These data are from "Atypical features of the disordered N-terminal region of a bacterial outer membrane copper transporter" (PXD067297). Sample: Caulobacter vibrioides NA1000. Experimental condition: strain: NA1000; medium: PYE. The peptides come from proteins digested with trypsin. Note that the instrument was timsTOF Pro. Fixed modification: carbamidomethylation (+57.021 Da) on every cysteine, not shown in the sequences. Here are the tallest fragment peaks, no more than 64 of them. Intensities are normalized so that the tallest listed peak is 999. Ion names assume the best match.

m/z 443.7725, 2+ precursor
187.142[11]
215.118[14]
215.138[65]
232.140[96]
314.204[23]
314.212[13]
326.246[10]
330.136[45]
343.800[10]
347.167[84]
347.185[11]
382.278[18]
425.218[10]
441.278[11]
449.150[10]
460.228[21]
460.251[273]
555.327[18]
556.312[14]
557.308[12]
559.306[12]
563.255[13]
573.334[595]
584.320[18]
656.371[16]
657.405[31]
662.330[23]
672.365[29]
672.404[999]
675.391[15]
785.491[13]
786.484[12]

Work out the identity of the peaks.
  187.142 a2
  215.138 b2
  232.140 y2
  314.204 b3
  330.136 y3-NH3
  347.167 y3
  460.251 y4
  556.312 y5-NH3
  573.334 y5
  672.404 y6
  785.491 y7

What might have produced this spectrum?
1. TLVLLN[+0.9840]GR: 95%
2. TLVLIN[+0.9840]GR: 5%

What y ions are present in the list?
y2, y3, y4, y5, y6 and y7.

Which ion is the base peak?
Peak at m/z 672.404, assigned y6: the last 6 residues (VLLNGR), charge 1+.

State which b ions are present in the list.
b2 and b3.